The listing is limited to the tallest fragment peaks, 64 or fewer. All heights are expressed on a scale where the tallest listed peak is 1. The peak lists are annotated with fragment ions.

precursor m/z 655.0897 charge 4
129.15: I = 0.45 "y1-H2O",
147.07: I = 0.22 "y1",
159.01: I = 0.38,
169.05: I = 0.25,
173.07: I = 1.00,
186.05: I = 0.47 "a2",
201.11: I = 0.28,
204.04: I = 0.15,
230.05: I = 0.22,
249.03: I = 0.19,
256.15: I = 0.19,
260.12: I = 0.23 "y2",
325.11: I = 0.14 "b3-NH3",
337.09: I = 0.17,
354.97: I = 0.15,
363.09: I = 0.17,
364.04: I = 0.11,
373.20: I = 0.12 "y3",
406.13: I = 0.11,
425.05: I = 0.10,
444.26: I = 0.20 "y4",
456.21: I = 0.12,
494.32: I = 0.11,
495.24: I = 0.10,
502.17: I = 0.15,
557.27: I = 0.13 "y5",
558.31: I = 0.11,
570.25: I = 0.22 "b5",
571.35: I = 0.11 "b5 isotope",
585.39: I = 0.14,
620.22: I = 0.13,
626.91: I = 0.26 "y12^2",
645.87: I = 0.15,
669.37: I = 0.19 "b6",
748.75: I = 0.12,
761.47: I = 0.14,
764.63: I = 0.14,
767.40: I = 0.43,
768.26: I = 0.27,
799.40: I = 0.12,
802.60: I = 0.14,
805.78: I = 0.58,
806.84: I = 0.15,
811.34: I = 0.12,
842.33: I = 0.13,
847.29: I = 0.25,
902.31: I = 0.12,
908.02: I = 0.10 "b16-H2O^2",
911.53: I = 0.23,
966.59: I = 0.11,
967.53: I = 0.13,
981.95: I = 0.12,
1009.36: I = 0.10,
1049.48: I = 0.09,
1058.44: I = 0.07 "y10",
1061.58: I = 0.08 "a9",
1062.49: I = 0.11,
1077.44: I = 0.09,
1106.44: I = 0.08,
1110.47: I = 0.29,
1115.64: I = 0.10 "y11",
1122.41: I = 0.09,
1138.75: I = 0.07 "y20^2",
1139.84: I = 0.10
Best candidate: NVKPMVQEYFEHGDTGEVIALLK (prob. 99%)
Chemical formula: C118H185N29O36S; Calculated monoisotopic mass: 2616.3258 Da; Mass error: +1.5 ppm; Share of listed intensity explained: 27%; Bond coverage: 11 of 22; Residues whose order the peaks leave open: N1-K3, P4-M5, Q7-E11, D14-V18

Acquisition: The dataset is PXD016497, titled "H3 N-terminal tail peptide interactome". The sample is from Xenopus laevis. The sample: material: egg extract; extract: biotinylated H3.3 N-terminal tail peptide pull-down, streptavidin beads. Proteins were proteolysed with trypsin. Peptides were fragmented with HCD and the spectra were recorded on Orbitrap Fusion. Fragments were measured at unit resolution, so match them within 0.5 m/z.